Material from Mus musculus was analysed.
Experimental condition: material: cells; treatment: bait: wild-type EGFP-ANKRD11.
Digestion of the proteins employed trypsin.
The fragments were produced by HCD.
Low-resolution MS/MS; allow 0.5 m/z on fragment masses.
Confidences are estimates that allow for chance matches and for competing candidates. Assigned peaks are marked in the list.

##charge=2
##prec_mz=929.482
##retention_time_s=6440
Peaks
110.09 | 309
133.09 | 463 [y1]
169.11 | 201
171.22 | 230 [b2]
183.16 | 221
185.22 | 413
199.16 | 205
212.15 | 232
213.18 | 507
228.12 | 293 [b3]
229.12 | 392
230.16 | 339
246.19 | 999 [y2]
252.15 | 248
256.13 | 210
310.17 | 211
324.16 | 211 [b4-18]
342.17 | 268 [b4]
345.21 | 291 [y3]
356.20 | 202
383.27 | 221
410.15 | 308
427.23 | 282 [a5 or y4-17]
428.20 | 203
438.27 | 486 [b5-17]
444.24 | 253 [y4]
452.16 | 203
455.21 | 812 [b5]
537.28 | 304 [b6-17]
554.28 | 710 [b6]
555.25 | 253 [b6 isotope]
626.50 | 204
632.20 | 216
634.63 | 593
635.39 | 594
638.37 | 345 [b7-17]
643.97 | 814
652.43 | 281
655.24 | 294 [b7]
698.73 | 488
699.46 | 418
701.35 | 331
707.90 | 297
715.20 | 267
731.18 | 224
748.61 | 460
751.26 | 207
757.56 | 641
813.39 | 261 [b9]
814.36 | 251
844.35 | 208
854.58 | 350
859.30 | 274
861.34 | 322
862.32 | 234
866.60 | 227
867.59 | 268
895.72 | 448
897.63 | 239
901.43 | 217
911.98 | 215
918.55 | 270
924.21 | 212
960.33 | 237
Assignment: AVGNIVTGTDEQTQVVLN [99%]
Molecular formula: C78H132N22O30
Theoretical neutral mass: 1856.9480 Da
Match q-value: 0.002
Cleavage: one end was not made by the enzyme
Residues whose order the peaks leave open: A1-V2, G8-T9, D10-Q14